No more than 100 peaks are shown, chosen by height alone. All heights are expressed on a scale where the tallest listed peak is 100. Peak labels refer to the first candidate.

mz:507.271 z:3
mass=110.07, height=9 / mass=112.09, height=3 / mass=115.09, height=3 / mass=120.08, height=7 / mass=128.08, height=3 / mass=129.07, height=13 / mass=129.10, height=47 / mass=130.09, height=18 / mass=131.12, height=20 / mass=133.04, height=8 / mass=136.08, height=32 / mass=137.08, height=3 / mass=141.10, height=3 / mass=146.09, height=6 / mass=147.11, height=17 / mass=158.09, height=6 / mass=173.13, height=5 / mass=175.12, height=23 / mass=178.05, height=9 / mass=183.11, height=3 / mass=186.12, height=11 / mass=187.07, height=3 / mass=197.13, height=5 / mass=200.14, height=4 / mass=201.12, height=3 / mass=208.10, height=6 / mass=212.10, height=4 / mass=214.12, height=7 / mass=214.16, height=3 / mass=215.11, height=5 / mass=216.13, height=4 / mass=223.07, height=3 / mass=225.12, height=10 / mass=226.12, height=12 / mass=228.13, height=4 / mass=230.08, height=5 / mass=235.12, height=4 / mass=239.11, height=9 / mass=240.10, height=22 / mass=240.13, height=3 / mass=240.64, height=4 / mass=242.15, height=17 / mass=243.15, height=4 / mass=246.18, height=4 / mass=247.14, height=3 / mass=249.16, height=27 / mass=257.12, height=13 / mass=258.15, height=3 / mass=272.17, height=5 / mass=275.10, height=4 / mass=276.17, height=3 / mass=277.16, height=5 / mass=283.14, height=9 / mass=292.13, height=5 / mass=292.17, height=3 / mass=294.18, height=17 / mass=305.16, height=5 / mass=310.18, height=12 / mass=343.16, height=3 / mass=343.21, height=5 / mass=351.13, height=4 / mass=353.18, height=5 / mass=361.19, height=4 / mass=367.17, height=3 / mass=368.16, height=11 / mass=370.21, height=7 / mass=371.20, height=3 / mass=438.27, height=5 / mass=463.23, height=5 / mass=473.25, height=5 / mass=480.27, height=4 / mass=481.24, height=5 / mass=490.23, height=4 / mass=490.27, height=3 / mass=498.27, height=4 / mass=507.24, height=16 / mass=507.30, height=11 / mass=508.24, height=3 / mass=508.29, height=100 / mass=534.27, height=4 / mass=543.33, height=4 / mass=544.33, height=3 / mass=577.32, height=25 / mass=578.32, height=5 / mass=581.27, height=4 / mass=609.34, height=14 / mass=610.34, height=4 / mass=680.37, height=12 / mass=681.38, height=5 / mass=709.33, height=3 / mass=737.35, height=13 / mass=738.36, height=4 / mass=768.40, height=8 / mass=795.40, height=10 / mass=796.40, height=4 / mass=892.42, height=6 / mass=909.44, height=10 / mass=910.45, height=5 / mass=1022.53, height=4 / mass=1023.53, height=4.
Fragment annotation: 147.11 y1, 310.18 y2, 438.27 y3, 609.34 y5, 680.37 y6, 795.40 y7, 909.44 y8, 1022.53 y9, 242.15 b2, 370.21 b3, 498.27 b4, 129.10 y1-H2O, 130.09 y1-NH3, 292.17 y2-H2O, 892.42 y8-NH3, 225.12 b2-NH3, 353.18 b3-NH3, 481.24 b4-NH3, 214.16 a2, 343.16 internal-LND, 371.20 internal-AGNK, 463.23 internal-GNKY, 136.08 Imm-Y, 137.08 Imm-Y isotope, 610.34 y5 isotope, 681.38 y6 isotope, 796.40 y7 isotope, 910.45 y8 isotope, 1023.53 y9 isotope
Hits:
- LQQQLNDAGNKYK (near certain)
PTMs: none; Chemical formula: C65H106N20O22; Calculated monoisotopic mass: 1518.7791 Da; Cleavages seen: 10 of 12; From protein: Centrosomal protein of 120 kDa (Cep120, Q7TSG1); Precursor neutral mass: 1518.791 Da; Stretches of unproven order: L1-Q2, G9-N10

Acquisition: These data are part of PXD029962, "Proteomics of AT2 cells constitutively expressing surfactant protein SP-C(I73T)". Material from Mus musculus was analysed. Conditions of this sample: strain: C57BL/6J; material: isolated lung alveolar type 2 cells; genotype: wild type (WT/CreERT). The sample was digested using trypsin. The measurements used Q Exactive HF as the mass spectrometer and HCD for fragmentation.